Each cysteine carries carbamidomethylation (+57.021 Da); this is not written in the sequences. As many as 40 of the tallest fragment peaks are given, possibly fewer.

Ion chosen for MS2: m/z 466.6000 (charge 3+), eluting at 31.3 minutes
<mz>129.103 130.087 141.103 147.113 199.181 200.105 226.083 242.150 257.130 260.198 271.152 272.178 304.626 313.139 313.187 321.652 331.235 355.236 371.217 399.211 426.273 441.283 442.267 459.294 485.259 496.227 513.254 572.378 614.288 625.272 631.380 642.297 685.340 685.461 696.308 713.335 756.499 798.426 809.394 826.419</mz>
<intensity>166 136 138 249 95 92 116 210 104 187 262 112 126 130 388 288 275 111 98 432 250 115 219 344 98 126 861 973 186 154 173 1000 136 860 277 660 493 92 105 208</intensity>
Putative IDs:
1) RNQNEALLQAIK (0.99)
Modifications: none
Molecular formula: C59H104N20O19
Calculated monoisotopic mass: 1396.7787 Da
Precursor mass error: -0.4 ppm
Intensity explained: 91%
Backbone bonds with an ion: 10 of 11
Protein match: Tetratricopeptide repeat protein 4 (TTC4, O95801)
Position in protein: 216-227
Organism: Homo sapiens
Neutral mass: 1396.778 Da
Interpreted peaks: 147.113 y1; 260.198 y2; 331.235 y3; 459.294 y4; 572.378 y5; 685.461 y6; 756.499 y7; 271.152 b2; 399.211 b3; 513.254 b4; 257.130 b4 2+; 642.297 b5; 321.652 b5 2+; 713.335 b6; 826.419 b7; 129.103 y1-H2O; 130.087 y1-NH3; 441.283 y4-H2O; 442.267 y4-NH3; 496.227 b4-NH3; 625.272 b5-NH3; 313.139 b5-NH3 2+; 696.308 b6-NH3; 809.394 b7-NH3; 371.217 a3; 485.259 a4; 685.340 a6; 798.426 a7; 200.105 internal-QA; 242.150 internal-LQ; 313.187 internal-LQA; 355.236 internal-LLQ; 426.273 internal-ALLQ

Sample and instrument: The sample under study is from Homo sapiens. The fragments were produced by HCD.